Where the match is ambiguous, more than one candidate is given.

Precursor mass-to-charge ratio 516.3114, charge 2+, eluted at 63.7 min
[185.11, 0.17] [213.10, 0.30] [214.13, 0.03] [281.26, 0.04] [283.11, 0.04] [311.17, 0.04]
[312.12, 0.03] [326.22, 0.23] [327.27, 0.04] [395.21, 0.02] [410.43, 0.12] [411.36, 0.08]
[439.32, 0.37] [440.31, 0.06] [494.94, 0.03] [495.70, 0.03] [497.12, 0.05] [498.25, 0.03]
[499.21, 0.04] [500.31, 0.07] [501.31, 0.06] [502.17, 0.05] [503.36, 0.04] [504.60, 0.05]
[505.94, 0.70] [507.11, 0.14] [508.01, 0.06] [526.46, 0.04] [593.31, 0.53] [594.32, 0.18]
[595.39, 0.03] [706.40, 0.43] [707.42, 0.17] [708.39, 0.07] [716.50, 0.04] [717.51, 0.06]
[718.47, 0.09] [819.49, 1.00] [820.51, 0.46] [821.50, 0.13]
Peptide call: VLLISPFDK - very high
Modifications: none
Formula: C50H82N10O13
Monoisotopic mass: 1030.6063 Da
Precursor mass error: +1.9 ppm
Backbone bonds with an ion: 4 of 8
Order not shown by the fragments: V1-L2, P6-K9
Fragment matches: 819.49 is y7, 593.31 is y5, 820.51 is y7 iso1, 706.40 is y6, 439.32 is b4, 213.10 is b2, 326.22 is b3, 594.32 is y5 iso1, 707.42 is y6 iso1, 185.11 is a2, 410.43 is y7++, 440.31 is b4 iso1, 526.46 is b5

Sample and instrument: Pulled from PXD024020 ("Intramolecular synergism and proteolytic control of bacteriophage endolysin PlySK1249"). The study covers Streptococcus agalactiae FSL S3-026 and Streptococcus dysgalactiae subsp. equisimilis SK1249. Cleavage enzyme: trypsin. Expect fragment mass errors of up to 0.5 m/z.